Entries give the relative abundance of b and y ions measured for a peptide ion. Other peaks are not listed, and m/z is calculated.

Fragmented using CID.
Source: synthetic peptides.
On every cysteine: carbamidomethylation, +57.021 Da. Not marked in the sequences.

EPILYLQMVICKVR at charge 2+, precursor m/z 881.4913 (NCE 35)
402.2823 11 y3
562.3130 50 y4
616.3341 17 b5
655.3596 33 y10^2
675.3970 56 y5
711.9016 39 y11^2
729.4182 22 b6
744.9013 17 b12^2
768.4437 22 y12^2
774.4655 56 y6
794.4355 11 b13^2
816.9700 67 y13^2
857.4767 22 b7
905.5059 56 y7
988.5172 11 b8
1033.5646 94 y8
1087.5856 11 b9
1146.6486 100 y9
1200.6697 6 b10
1309.7119 50 y10
1422.7960 11 y11
1587.8638 17 b13

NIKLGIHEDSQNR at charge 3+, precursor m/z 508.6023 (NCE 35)
175.1190 1 y1
289.1619 1 y2
356.2292 7 b3
374.6646 4 y6^2
388.7425 14 b7^2
417.2205 2 y3
443.1941 28 y7^2
453.2638 9 b8^2
469.3133 4 b4
499.7361 7 y8^2
504.2525 2 y4
526.3348 2 b5
528.2469 15 y9^2
554.2933 2 b10^2
584.7889 100 y10^2
618.3226 2 b11^2
619.2794 18 y5
639.4188 10 b6
648.8364 3 y11^2
705.3784 25 y12^2
748.3220 21 y6
776.4777 1 b7
885.3809 3 y7

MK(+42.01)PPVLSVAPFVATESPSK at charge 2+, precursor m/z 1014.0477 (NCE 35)
708.4113 2 b6
863.4747 100 y17^2
894.5117 2 b8
965.4938 2 y9
1062.6016 4 b10
1133.5837 5 y11
1232.6521 1 y12
1319.6842 4 y13
1432.7682 3 y14
1628.8894 1 y16
1725.9421 7 y17

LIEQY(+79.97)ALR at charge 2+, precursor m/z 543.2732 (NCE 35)
175.1190 28 y1
227.1754 13 b2
288.2030 34 y2
356.2180 4 b3
359.2401 34 y3
365.6678 2 y5^2
430.1891 100 y6^2
484.2766 37 b4
486.7311 15 y7^2
602.2698 4 y4
727.3062 22 b5
730.3284 4 y5
798.3433 10 b6
859.3710 17 y6
911.4274 51 b7
972.4550 5 y7

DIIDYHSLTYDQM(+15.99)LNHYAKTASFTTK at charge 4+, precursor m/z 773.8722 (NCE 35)
457.2293 1 b4
529.7613 1 b9^2
559.2980 2 y10^2
583.3086 2 y5
586.2944 3 y15^3
624.6367 5 y16^3
627.8275 3 y11^2
654.3457 3 y6
668.8064 1 b11^2
678.9911 3 y17^3
684.8489 3 y12^2
712.6737 12 y18^3
713.6544 1 b17^3
732.8357 4 b12^2
737.3335 2 b18^3
741.3910 8 y13^2
750.3684 3 y19^3
755.3934 12 y7
757.3515 3 b6
806.3534 2 b13^2
813.7144 2 b20^3
814.9087 4 y14^2
825.0654 13 y21^3
844.3835 1 b7
862.8954 2 b14^2
866.4041 2 b22^3
878.9380 10 y15^2
879.4199 12 y22^3
883.4883 2 y8
915.4269 2 b23^3
917.7621 30 y23^3
919.9169 2 b15^2
936.4515 6 y16^2
949.1094 11 b24^3
954.5255 2 y9
955.4568 100 y24^3
957.4677 6 b8
982.7920 2 b25^3
988.4464 2 b16^2
993.1516 1 y25^3
1017.9831 3 y17^2
1058.5153 3 b9
1068.5070 5 y18^2
1069.9780 2 b17^2
1105.4966 2 b18^2
1168.5649 4 y20^2
1169.5441 4 b19^2
1336.6056 2 b11

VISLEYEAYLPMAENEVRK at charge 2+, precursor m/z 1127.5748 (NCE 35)
402.2823 2 y3
542.3184 2 b5
645.3679 5 y5
675.3477 6 y11^2
705.3818 2 b6
774.4105 8 y6
775.3876 4 y13^2
834.4244 3 b7
845.4476 5 y7
856.9193 5 y14^2
905.4615 6 b8
921.4406 4 y15^2
976.4880 2 y8
977.9826 2 y16^2
1021.4986 13 y17^2
1068.5248 12 b9
1073.5408 100 y9
1078.0406 2 y18^2
1181.6089 5 b10
1186.6249 32 y10
1349.6882 20 y11
1420.7253 17 y12
1549.7679 9 y13
1712.8312 6 y14
1841.8738 1 y15